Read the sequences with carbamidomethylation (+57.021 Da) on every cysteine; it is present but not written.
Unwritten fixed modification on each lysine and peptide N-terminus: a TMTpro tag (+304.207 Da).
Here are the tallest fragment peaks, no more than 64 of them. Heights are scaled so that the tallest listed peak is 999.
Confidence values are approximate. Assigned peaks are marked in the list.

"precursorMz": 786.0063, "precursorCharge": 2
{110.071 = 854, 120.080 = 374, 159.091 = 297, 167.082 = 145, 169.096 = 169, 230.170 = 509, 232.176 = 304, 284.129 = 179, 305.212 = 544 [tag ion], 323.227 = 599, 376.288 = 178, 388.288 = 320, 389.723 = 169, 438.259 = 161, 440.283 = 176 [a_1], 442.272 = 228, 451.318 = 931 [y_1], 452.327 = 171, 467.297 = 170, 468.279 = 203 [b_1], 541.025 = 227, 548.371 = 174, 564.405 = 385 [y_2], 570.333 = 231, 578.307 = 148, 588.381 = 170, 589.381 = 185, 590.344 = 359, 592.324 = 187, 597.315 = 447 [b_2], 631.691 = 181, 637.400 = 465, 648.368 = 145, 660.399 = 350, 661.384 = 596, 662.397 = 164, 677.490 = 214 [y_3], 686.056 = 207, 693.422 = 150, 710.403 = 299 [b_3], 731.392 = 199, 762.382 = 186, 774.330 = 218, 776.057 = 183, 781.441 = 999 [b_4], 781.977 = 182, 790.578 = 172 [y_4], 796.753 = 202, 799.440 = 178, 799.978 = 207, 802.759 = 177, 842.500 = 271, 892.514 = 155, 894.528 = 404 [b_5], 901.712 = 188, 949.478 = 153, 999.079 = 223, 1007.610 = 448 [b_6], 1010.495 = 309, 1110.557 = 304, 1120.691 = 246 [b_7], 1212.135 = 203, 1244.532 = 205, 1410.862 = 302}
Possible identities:
1. YELALILK | 99%
Mass error: -0.7 ppm | Share of listed intensity explained: 30% | Bond coverage: 7 of 7 | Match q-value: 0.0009 | From protein: Small ribosomal subunit protein bS6m (MRPS6, P82932) | Organism: Homo sapiens | Order not shown by the fragments: none

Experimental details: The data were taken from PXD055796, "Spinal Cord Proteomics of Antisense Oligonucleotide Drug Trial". The sample under study is from Homo sapiens. Conditions of this sample: run type: fraction series; material: spinal cord tissue; extract: high-pH reversed-phase peptide fraction; fraction: 25. Peptides were generated by digestion with trypsin. Fragment spectra were generated by HCD and measured on Orbitrap Astral.